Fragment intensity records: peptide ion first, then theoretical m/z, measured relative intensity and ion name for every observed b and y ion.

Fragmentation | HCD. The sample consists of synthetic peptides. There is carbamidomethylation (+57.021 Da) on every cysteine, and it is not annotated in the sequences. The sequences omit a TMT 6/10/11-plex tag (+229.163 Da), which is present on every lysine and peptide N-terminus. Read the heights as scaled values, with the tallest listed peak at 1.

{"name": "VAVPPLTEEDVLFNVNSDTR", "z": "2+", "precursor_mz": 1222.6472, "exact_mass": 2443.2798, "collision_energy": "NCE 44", "peaks": [[175.119, 0.09, "y_1"], [276.167, 0.41, "y_2"], [329.239, 0.78, "b_1"], [400.276, 1.00, "b_2"], [478.226, 0.02, "y_4"], [499.344, 0.22, "b_3"], [592.269, 0.02, "y_5"], [691.337, 0.02, "y_6"], [805.380, 0.02, "y_7"], [952.448, 0.03, "y_8"], [1065.532, 0.03, "y_9"], [1164.601, 0.07, "y_10"], [1279.628, 0.02, "y_11"], [1408.670, 0.01, "y_12"]]}

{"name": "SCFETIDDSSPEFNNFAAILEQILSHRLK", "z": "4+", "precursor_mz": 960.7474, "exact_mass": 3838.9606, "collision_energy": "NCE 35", "peaks": [[317.202, 0.05, "b_1"], [376.276, 0.44, "y_1"], [435.280, 0.05, "y_5++"], [477.233, 0.21, "b_2"], [489.360, 0.13, "y_2"], [491.822, 0.05, "y_6++"], [612.393, 0.21, "y_8++"], [624.301, 0.21, "b_3"], [645.461, 0.08, "y_3"], [676.914, 0.26, "y_9++"], [733.456, 0.51, "y_10++"], [753.344, 0.67, "b_4"], [782.520, 0.10, "y_4"], [789.998, 0.46, "y_11++"], [823.799, 0.08, "y_19+++"], [825.517, 0.77, "y_12++"], [854.392, 0.74, "b_5"], [861.035, 1.00, "y_13++"], [869.552, 0.23, "y_5"], [934.570, 0.54, "y_14++"], [967.476, 0.49, "b_6"], [982.636, 0.21, "y_6"], [991.591, 0.38, "y_15++"], [1048.613, 0.38, "y_16++"], [1082.503, 0.36, "b_7"], [1095.720, 0.10, "y_7"], [1122.147, 0.26, "y_17++"], [1186.668, 0.10, "y_18++"], [1197.530, 0.49, "b_8"], [1223.779, 0.13, "y_8"], [1235.194, 0.46, "y_19++"], [1284.562, 0.28, "b_9"], [1352.821, 0.15, "y_9"], [1371.594, 0.49, "b_10"], [1465.905, 0.18, "y_10"], [1578.989, 0.05, "y_11"]]}

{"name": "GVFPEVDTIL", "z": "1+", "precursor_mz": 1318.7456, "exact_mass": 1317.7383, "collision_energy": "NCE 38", "peaks": [[287.192, 0.45, "b_1"], [386.260, 1.00, "b_2"], [533.328, 0.67, "b_3"], [630.381, 0.03, "b_4"], [759.424, 0.23, "b_5"], [858.492, 0.04, "b_6"], [973.519, 0.16, "b_7"], [1074.567, 0.04, "b_8"]]}

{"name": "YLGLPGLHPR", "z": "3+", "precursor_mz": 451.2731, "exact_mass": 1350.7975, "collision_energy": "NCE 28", "peaks": [[175.119, 0.01, "y_1"], [205.119, 0.03, "y_3++"], [261.661, 0.02, "y_4++"], [272.172, 0.10, "y_2"], [290.172, 0.02, "y_5++"], [338.698, 1.00, "y_6++"], [393.234, 0.03, "b_1"], [409.231, 0.11, "y_3"], [506.318, 0.03, "b_2"], [522.315, 0.05, "y_4"], [540.824, 0.01, "b_8++"], [563.339, 0.52, "b_3"], [579.336, 0.19, "y_5"], [830.497, 0.04, "b_6"], [943.581, 0.02, "b_7"]]}

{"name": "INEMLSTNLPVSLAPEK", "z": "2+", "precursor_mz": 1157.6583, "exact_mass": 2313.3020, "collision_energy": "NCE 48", "peaks": [[343.254, 0.41, "b_1"], [376.276, 0.45, "y_1"], [457.297, 0.37, "b_2"], [505.318, 0.09, "y_2"], [586.340, 1.00, "b_3"], [602.371, 0.55, "y_3"], [673.408, 0.17, "y_4"], [717.380, 0.64, "b_4"], [786.492, 0.03, "y_5"], [830.464, 0.27, "b_5"], [873.524, 0.04, "y_6"], [917.496, 0.14, "b_6"], [1018.544, 0.05, "b_7"], [1132.587, 0.15, "b_8"], [1245.671, 0.02, "b_9"]]}

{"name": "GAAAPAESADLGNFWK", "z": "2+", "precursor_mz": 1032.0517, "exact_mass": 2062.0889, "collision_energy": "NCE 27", "peaks": [[287.192, 0.05, "b_1"], [358.229, 0.17, "b_2"], [376.276, 0.29, "y_1"], [429.266, 0.37, "b_3"], [500.303, 1.00, "b_4"], [562.355, 0.17, "y_2"], [597.356, 0.02, "b_5"], [668.393, 0.06, "b_6"], [709.423, 0.07, "y_3"], [782.404, 0.03, "y_12++"], [797.435, 0.10, "b_7"], [823.466, 0.03, "y_4"], [880.488, 0.08, "y_5"], [884.468, 0.03, "b_8"], [955.505, 0.04, "b_9"], [993.572, 0.17, "y_6"], [1070.532, 0.16, "b_10"], [1108.599, 0.03, "y_7"], [1179.636, 0.01, "y_8"], [1183.616, 0.03, "b_11"], [1266.668, 0.04, "y_9"], [1354.680, 0.02, "b_13"], [1395.711, 0.01, "y_10"], [1501.748, 0.01, "b_14"], [1563.800, 0.06, "y_12"]]}

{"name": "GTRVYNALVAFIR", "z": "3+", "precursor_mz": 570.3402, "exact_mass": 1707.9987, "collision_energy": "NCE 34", "peaks": [[175.119, 0.68, "y_1"], [272.674, 0.14, "b_3++"], [288.203, 0.05, "y_2"], [435.271, 0.09, "y_3"], [460.761, 0.09, "b_6++"], [496.280, 0.14, "b_7++"], [506.309, 0.27, "y_4"], [552.822, 0.36, "b_8++"], [602.356, 0.41, "b_9++"], [605.377, 0.36, "y_5"], [637.875, 1.00, "b_10++"], [711.409, 0.41, "b_11++"], [711.914, 0.36, "y_12++"], [718.461, 0.18, "y_6"], [767.951, 0.14, "b_12++"], [903.541, 0.09, "y_8"]]}

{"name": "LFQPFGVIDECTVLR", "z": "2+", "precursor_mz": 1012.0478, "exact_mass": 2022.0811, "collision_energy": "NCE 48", "peaks": [[175.119, 0.46, "y_1"], [288.203, 0.08, "y_2"], [343.254, 1.00, "b_1"], [387.271, 0.05, "y_3"], [488.319, 0.05, "y_4"], [490.323, 0.41, "b_2"], [618.381, 0.33, "b_3"], [648.350, 0.08, "y_5"], [777.392, 0.15, "y_6"], [862.502, 0.04, "b_5"], [892.419, 0.02, "y_7"], [919.524, 0.10, "b_6"], [1005.503, 0.01, "y_8"], [1018.592, 0.02, "b_7"], [1405.714, 0.01, "y_12"]]}

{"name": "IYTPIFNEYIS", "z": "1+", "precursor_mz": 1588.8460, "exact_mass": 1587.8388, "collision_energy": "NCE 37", "peaks": [[343.254, 0.87, "b_1"], [506.318, 1.00, "b_2"], [607.365, 0.98, "b_3"], [704.418, 0.05, "b_4"], [817.502, 0.28, "b_5"], [964.570, 0.12, "b_6"], [1078.613, 0.12, "b_7"], [1207.656, 0.11, "b_8"], [1370.719, 0.03, "b_9"]]}

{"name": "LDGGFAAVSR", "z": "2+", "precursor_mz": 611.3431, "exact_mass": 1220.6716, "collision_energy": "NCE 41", "peaks": [[175.119, 0.58, "y_1"], [262.151, 0.11, "y_2"], [343.254, 0.17, "b_1"], [361.219, 0.07, "y_3"], [432.257, 0.07, "y_4"], [458.281, 0.36, "b_2"], [503.294, 0.07, "y_5"], [515.303, 0.05, "b_3"], [572.324, 0.33, "b_4"], [650.362, 0.03, "y_6"], [707.383, 0.05, "y_7"], [719.393, 0.64, "b_5"], [764.405, 1.00, "y_8"], [790.430, 0.65, "b_6"], [861.467, 0.54, "b_7"], [879.432, 0.28, "y_9"], [960.535, 0.06, "b_8"]]}

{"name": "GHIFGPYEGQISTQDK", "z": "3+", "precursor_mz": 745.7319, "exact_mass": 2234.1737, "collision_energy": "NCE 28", "peaks": [[310.184, 0.04, "y_3++"], [342.705, 0.01, "b_4++"], [360.708, 0.04, "y_4++"], [371.216, 0.09, "b_5++"], [376.276, 0.25, "y_1"], [404.224, 0.02, "y_5++"], [419.742, 0.04, "b_6++"], [424.251, 0.12, "b_2"], [460.766, 0.03, "y_6++"], [491.303, 0.31, "y_2"], [501.274, 0.15, "b_7++"], [537.335, 0.21, "b_3"], [565.795, 0.37, "b_8++"], [594.306, 0.25, "b_9++"], [619.361, 0.30, "y_3"], [658.335, 1.00, "b_10++"], [684.403, 0.25, "b_4"], [714.877, 0.27, "b_11++"], [720.409, 0.29, "y_4"], [741.424, 0.18, "b_5"], [747.885, 0.03, "y_11++"], [758.393, 0.08, "b_12++"], [776.396, 0.01, "y_12++"], [807.441, 0.86, "y_5"], [808.917, 0.01, "b_13++"], [849.930, 0.01, "y_13++"], [872.946, 0.02, "b_14++"], [920.525, 0.20, "y_6"], [930.460, 0.02, "b_15++"], [1001.541, 0.05, "b_7"], [1048.584, 0.02, "y_7"], [1105.605, 0.09, "y_8"], [1130.583, 0.06, "b_8"], [1187.605, 0.05, "b_9"], [1234.648, 0.03, "y_9"], [1315.663, 0.07, "b_10"], [1428.747, 0.02, "b_11"]]}